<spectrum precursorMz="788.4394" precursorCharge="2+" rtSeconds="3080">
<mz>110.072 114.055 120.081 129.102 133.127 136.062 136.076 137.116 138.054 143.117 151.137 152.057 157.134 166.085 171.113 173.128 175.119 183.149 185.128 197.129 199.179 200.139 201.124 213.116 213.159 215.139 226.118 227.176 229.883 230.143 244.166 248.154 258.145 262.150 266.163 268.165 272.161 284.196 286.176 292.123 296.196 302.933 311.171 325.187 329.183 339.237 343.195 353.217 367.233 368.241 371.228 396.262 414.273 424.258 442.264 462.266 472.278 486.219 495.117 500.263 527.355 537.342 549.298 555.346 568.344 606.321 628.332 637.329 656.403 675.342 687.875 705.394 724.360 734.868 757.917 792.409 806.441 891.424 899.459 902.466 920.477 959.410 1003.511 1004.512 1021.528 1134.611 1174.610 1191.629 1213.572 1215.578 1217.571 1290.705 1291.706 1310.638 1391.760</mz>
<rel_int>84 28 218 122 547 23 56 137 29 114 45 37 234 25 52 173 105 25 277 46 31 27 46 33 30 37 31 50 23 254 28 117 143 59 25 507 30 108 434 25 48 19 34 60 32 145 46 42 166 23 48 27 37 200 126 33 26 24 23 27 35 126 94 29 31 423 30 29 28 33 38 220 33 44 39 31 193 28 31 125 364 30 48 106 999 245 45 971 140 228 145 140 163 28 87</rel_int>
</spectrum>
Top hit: ALTVGITNTVGSSISR
Posterior probability: 0.99
Formula: C66H118N20O24
Explained intensity: 68%
Bond coverage: 13 of 15
Protein match: Glutamine--fructose-6-phosphate aminotransferase [isomerizing] 1 (GFPT1, Q06210)
Residues: 459-474
Taxon: Homo sapiens
Order not fixed by the main ion series: A1-L2, S13-I14
Annotation: 1021.53 (y10); 1191.63 (y12); 268.17 (b3-H2O); 286.18 (b3); 606.32 (y6); 920.48 (y9); 185.13 (b2); 1134.61 (y11); 157.13 (a2); 705.39 (y7); 424.26 (b5-H2O); 806.44 (y8); 173.13 (internal TV-CO); 367.23 (b4-H2O); 1291.71 (y13 M+1); 258.15 (internal TVG); 1290.71 (y13); 537.34 (b6-H2O); 442.26 (b5); 902.47 (y9-H2O); 143.12 (internal GI-CO); 1004.51 (y10-NH3); 175.12 (y1); 549.30 (y5); 1391.76 (y14); 262.15 (y2); 171.11 (internal GI); 1003.51 (y10-H2O); 371.23 (internal LTVG); 197.13 (internal LT-H2O); 201.12 (internal TV); 1174.61 (y12-NH3); 687.88 (y14-NH3^2); 215.14 (internal LT); 414.27 (a5); 527.36 (a6); 311.17 (internal ITN-H2O); 462.27 (y4); 329.18 (internal ITN); 272.16 (internal GIT); 555.35 (b6); 637.33 (y13-NH3^2); 656.40 (b7)

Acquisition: This sample is of Homo sapiens origin. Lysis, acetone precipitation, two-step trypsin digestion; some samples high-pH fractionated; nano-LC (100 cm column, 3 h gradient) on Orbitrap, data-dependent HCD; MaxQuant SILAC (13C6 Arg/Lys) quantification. MS/MS fragmentation: HCD.